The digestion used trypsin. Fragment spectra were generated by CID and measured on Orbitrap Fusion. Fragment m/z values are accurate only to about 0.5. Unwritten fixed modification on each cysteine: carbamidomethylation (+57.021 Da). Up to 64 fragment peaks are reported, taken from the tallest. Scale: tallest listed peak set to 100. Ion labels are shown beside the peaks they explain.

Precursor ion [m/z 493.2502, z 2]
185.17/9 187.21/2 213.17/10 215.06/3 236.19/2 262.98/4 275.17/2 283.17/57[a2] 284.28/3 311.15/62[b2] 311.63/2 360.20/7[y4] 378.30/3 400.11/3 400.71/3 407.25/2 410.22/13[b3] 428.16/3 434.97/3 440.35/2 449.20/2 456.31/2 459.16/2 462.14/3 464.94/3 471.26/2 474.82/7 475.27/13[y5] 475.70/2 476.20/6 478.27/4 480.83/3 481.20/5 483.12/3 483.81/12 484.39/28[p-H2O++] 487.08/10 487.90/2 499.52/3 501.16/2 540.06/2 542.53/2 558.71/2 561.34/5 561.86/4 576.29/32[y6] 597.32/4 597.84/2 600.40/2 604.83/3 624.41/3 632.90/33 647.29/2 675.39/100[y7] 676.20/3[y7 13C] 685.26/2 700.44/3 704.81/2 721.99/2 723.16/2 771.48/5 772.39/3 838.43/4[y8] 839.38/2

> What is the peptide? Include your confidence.
FYVTDGGVK (very strong, 99%)